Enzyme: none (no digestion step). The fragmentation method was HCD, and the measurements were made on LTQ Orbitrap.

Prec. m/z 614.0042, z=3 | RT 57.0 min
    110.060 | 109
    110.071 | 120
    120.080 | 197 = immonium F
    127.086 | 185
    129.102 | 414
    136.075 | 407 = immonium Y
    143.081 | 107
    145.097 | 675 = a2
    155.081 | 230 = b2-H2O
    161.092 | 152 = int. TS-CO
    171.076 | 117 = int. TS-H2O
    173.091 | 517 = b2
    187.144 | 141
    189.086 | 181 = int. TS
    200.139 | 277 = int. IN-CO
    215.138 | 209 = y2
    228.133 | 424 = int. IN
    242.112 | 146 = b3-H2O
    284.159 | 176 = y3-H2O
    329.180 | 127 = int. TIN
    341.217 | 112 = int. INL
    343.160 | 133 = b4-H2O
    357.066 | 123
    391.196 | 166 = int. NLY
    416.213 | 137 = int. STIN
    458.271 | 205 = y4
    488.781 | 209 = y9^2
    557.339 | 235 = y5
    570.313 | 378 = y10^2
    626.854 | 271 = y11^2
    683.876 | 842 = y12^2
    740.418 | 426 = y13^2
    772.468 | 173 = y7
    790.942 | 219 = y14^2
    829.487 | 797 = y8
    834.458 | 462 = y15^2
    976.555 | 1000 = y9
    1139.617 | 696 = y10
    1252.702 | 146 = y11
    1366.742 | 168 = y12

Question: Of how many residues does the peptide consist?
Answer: The peptide has 17 residues.

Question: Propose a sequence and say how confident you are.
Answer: ATSTINLYFGSKVRSPV
Match confidence: almost certain